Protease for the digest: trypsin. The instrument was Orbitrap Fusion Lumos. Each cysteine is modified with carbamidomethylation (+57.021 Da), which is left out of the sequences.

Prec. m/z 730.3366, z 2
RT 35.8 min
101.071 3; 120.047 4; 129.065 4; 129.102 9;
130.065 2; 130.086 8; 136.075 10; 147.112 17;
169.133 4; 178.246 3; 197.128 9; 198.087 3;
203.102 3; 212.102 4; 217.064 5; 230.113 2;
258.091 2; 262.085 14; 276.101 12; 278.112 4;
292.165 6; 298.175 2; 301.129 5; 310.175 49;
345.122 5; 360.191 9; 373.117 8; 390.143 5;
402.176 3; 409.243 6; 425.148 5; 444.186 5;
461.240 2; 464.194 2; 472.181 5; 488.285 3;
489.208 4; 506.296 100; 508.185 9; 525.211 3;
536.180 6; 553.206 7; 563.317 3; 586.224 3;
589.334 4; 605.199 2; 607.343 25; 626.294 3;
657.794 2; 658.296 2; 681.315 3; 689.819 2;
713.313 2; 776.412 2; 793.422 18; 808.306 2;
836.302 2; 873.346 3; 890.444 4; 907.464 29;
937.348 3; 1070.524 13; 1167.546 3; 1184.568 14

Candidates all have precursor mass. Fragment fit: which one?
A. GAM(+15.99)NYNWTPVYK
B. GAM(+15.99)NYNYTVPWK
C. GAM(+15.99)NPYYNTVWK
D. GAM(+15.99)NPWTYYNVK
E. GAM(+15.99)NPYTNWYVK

GAM(+15.99)NYNWTPVYK (A).

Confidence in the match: high, 99%
Labelled peaks:
147.11: y1
310.18: y2
409.24: y3
506.30: y4
607.34: y5
793.42: y6
907.46: y7
1070.52: y8
1184.57: y9
129.07: b2
276.10: b3
390.14: b4
553.21: b5
129.10: y1-H2O
130.09: y1-NH3
292.17: y2-H2O
488.29: y4-H2O
589.33: y5-H2O
890.44: y7-NH3
1167.55: y9-NH3
657.79: y10-NH3²⁺
212.10: b3-CH4SO
258.09: b3-H2O
373.12: b4-NH3
489.21: b5-CH4SO
536.18: b5-NH3
836.30: b7-NH3
937.35: b8-NH3
101.07: a2
525.21: a5
169.13: PV-CO internal
197.13: PV internal
262.09: M(+15.99)N internal
278.11: NY internal
298.18: TPV internal
301.13: NW internal
360.19: PVY internal
402.18: NWT internal
425.15: M(+15.99)NY internal
461.24: TPVY internal
464.19: YNW internal
136.08: immonium Y
658.30: y10-NH3²⁺ M+1